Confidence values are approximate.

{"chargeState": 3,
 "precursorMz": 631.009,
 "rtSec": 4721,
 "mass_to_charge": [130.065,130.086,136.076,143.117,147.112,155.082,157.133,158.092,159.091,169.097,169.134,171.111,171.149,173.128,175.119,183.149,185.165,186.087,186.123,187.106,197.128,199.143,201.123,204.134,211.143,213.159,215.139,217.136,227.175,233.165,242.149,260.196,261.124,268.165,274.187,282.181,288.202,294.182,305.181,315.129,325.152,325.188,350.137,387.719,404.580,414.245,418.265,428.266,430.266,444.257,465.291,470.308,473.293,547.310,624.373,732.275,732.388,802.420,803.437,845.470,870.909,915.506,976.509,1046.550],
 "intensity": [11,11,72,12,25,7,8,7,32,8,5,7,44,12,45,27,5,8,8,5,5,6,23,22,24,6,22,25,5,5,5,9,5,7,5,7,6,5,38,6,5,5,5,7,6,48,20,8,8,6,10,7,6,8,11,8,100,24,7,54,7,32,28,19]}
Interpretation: YKGWGPLLMLGQEITGK 99%
Bond coverage: 9 of 16
Order not fixed by the main ion series: Y1-L7, G11-Q12
Peak identities: y1-NH3 (130.09), imm Y (136.08), internal LG-CO (143.12), y1 (147.11), internal GP (155.08), internal GQ-CO (158.09), imm W (159.09), internal LG (171.11), internal PL-CO (183.15), internal GQ (186.09), y2-H2O (186.12), y2-NH3 (187.11), internal IT-H2O (197.13), y4-NH3++ (201.12), y2 (204.13), internal PL (211.14), internal IT (215.14), internal LL (227.18), internal GPL (268.17), y3 (305.18), internal GQE (315.13), y4 (418.27), y5 (547.31), y7 (732.39), b7 (802.42), y8 (845.47), b8 (915.51), y9 (976.51), b9 (1046.55)

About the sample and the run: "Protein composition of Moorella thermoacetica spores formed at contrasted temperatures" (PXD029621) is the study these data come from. The sample was sourced from Moorella thermoacetica ATCC 39073. Conditions of this sample: strain: ATCC 39073; material: spores; treatment: sporulation at 55 °C; medium: meat liver agar; extract: total spore protein extract. The proteins were cleaved with trypsin. Instrument used: Exactive Plus. Fragmentation used: HCD.